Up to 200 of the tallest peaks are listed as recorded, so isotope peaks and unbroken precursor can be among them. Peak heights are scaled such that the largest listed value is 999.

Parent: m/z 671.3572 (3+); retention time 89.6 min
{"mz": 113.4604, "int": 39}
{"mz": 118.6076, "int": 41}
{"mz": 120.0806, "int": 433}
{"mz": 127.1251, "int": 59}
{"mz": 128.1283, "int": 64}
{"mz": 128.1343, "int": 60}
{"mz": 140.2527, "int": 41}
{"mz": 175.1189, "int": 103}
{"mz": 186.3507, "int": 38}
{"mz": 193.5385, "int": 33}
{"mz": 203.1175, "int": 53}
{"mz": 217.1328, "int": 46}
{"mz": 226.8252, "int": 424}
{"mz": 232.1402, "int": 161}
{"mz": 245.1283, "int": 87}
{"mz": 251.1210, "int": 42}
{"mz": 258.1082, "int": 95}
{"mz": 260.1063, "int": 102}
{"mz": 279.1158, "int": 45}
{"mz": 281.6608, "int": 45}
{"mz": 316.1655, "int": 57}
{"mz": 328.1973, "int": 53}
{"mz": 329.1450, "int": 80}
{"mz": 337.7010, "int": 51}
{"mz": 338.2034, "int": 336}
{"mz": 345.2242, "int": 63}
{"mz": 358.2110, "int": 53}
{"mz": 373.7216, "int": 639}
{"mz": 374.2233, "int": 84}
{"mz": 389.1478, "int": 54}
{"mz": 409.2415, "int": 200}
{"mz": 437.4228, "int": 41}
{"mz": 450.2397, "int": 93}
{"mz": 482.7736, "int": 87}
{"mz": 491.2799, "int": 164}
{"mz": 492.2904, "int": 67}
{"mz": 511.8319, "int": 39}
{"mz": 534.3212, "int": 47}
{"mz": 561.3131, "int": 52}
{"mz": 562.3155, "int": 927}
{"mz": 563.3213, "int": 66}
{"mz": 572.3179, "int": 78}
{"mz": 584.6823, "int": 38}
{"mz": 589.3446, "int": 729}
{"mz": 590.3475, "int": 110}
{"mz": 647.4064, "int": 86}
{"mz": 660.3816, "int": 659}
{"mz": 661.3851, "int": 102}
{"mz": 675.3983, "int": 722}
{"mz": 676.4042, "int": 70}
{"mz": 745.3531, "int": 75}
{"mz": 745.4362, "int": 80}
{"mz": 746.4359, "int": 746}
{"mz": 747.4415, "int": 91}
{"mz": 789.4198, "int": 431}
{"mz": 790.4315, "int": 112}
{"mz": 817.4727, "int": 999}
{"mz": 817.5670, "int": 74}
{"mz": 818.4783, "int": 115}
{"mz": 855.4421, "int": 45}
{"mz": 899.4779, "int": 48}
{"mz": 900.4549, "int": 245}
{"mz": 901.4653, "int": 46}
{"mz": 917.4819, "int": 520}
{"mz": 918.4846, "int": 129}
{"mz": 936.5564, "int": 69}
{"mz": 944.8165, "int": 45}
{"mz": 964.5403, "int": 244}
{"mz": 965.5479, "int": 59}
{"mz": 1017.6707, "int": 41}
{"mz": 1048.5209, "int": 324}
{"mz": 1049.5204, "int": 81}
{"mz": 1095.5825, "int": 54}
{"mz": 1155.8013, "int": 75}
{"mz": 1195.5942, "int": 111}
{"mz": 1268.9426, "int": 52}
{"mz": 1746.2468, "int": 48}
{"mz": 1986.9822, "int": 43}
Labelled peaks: y1+ at 175.12, y2+ at 232.14, y3+ at 345.22, y4+ at 492.29, y5+ at 589.34, y6+ at 660.38, y7+ at 789.42, y8+ at 917.48, y9+ at 1048.52, y10+ at 1195.59, b2+ at 491.28, b3+ at 562.32, b4+ at 675.40, b5+ at 746.44, b6+ at 817.47, b7+ at 964.54, b8+ at 1095.58, y3-NH3+ at 328.20, y5-NH3+ at 572.32, y8-H2O+ at 899.48, y8-NH3+ at 900.45, y8-H2O++ at 450.24, a3+ at 534.32, a4+ at 647.41, internal-PF-CO at 217.13, internal-PF at 245.13, internal-FM-CO at 251.12, internal-QE at 258.11, internal-MQ at 260.11, internal-FM at 279.12, internal-APF at 316.17, internal-QEA at 329.15, internal-PFI at 358.21, internal-MQE at 389.15, Imm-F at 120.08, tag reporter at 127.13, tag reporter at 128.13, tag reporter at 128.13, b3+ iso1 at 563.32, y5+ iso1 at 590.35, y6+ iso1 at 661.39, b4+ iso1 at 676.40, b5+ iso1 at 747.44, b6+ iso1 at 818.48, y8-NH3+ iso1 at 901.47, y8+ iso1 at 918.48, b7+ iso1 at 965.55, y9+ iso1 at 1049.52
Rank 1: [+304.2071]-GEAIAAFMQEAPFIGR
Est. probability: 99%
Other contenders: n/a
PTMs: a TMTpro tag on the N-terminus
Chemical formula: C85[13C]7H143N21[15N]2O25S
Precursor error: -1.2 ppm
Share of listed intensity explained: 76%
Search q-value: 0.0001
Precursor neutral mass: 2011.050 Da

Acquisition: enzyme=trypsin. Spectra were acquired on Orbitrap Fusion Lumos.